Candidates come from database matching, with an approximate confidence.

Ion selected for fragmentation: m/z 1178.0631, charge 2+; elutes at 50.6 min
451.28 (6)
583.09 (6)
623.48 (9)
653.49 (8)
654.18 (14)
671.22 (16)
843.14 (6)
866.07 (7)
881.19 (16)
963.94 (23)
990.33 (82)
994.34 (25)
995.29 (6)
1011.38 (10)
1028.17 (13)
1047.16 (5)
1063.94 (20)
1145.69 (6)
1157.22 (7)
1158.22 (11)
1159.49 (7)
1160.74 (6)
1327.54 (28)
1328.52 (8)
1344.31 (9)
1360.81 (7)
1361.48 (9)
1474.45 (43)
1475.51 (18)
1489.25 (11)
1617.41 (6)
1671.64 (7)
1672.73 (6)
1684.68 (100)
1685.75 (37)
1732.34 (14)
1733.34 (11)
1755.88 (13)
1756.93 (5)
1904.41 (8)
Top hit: IDAEGNAPIFFWQQDGDYLR
Confidence in the match: confident
Also possible: none in contention
Molecular formula: C108H151N27O33 | Monoisotopic mass: 2354.0968 Da | Precursor mass error: +6.3 ppm | Explained intensity: 71% | From protein: Outer membrane protein assembly factor BamA (Amuc_1053, B2UQZ4) | Location: 590-609 | Residues whose order the peaks leave open: I1-D2, A3-E4, G5-N6, P8-I9, F11-W12, D15-D17, Y18-R20
Identified fragments: 451.28: y3, 583.09: b6-NH3, 654.18: b7-NH3, 671.22: b7, 843.14: y13++, 866.07: y7, 881.19: b9, 963.94: y16++, 994.34: y8, 995.29: y8 isotope, 1011.38: b10-NH3, 1028.17: b10 or y17++, 1063.94: y18++, 1157.22: b11-H2O, 1158.22: b11-NH3, 1327.54: y10, 1328.52: y10 isotope, 1344.31: b12-NH3, 1361.48: b12, 1474.45: y11, 1475.51: y11 isotope, 1617.41: b14, 1684.68: y13, 1685.75: y13 isotope, 1755.88: y14, 1756.93: y14 isotope

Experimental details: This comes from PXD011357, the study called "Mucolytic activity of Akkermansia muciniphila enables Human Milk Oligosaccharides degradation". The origin of the sample is Akkermansia muciniphila ATCC BAA-835. Conditions of this sample: strain: Muc T (ATCC BAA-835); material: cells; genotype: wild type; medium: basal medium with 0.5% purified mucin; time: 15 h. The digestion used trypsin. MS2 spectra: CID, acquired on LTQ Orbitrap. Fragment masses are of low resolution, good to about 0.5 m/z.